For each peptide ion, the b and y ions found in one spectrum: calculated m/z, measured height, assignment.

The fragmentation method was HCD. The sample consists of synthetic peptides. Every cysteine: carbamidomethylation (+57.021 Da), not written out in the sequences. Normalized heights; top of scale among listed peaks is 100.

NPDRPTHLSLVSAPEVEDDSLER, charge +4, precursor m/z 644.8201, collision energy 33
175.119 33 y1
212.103 4 b2
304.162 14 y2
409.699 14 b7 2+
417.246 12 y3
466.241 17 b8 2+
481.725 3 y8 2+
483.231 5 b4
504.278 51 y4
509.757 63 b9 2+
566.299 43 b10 2+
580.284 2 b5
594.773 12 y10 2+
615.833 46 b11 2+
619.305 40 y5
659.349 32 b12 2+
694.868 30 b13 2+
734.332 81 y6
743.394 4 b14 2+
758.373 3 b21 3+
807.915 28 b15 2+
818.390 11 b7
857.450 6 b16 2+
863.374 100 y7
931.474 7 b8
962.443 41 y8
1018.506 6 b9
1091.485 13 y9
1131.591 9 b10
1188.538 5 y10
1230.659 9 b11
1317.691 2 b12
1388.728 10 b13

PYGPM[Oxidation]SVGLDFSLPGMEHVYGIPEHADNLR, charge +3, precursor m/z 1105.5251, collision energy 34
175.119 24 y1
261.123 5 b2
288.203 5 y2
318.145 10 b3
402.246 23 y3
562.233 6 b5
588.310 10 y5
725.369 14 y6
748.333 6 b7
760.884 5 y13 2+
951.464 100 y8
966.437 5 b18 2+
967.963 32 y17 2+
1033.466 8 b10
1064.548 7 y9
1121.570 29 y10
1141.555 7 y20 2+
1284.121 14 y23 2+
1284.633 90 y11
1333.655 5 y24 2+
1383.702 21 y12
1520.760 13 y13
1934.918 13 y17

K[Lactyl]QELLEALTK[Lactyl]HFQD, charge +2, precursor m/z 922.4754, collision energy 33
262.103 4 y2
329.182 92 b2
409.172 6 y3
458.225 100 b3
546.231 71 y4
571.309 27 b4
684.393 6 b5
746.347 25 y5
813.435 5 b6
847.394 28 y6
855.957 3 b13 2+
884.472 5 b7
960.479 20 y7
1031.516 25 y8
1160.558 32 y9
1273.642 30 y10
1386.726 12 y11
1515.769 19 y12

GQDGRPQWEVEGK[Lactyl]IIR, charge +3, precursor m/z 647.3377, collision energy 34
175.119 65 y1
186.087 27 b2
288.203 16 y2
301.114 14 b3
358.136 3 b4
370.178 6 b7 2+
401.287 16 y3
463.217 4 b8 2+
514.237 12 b5
527.739 14 b9 2+
577.273 5 b10 2+
601.403 9 y4
658.425 77 y5
739.348 22 b7
787.467 89 y6
820.449 44 y13 2+
877.963 100 y14 2+
886.536 71 y7
925.427 12 b8
1015.578 21 y8
1054.470 24 b9
1153.538 5 b10
1201.658 13 y9
1426.769 10 y11

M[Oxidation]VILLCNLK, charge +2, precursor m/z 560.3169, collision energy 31
147.113 46 y1
247.111 100 b2
260.197 13 y2
360.195 82 b3
374.240 26 y3
473.279 27 b4
647.354 2 y5
746.394 2 b6
760.439 1 y6
873.523 3 y7
973.521 5 b8

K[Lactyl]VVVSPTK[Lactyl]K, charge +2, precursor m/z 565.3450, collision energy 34
147.113 5 y1
300.192 49 b2
316.684 1 y5 2+
347.229 19 y2
399.260 32 b3
448.277 6 y3
498.329 3 b4
545.329 54 y4
585.361 1 b5
632.361 53 y5
731.430 42 y6
783.461 1 b7
830.498 100 y7
929.567 14 y8

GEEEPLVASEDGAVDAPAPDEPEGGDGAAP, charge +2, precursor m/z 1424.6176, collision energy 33
116.071 32 y1
187.071 34 b2
187.108 29 y2
316.114 27 b3
445.157 34 b4
754.362 91 b7
770.332 96 y9
825.399 74 b8
912.431 23 b9
1111.454 100 y12
1279.544 96 y14
1350.581 37 y15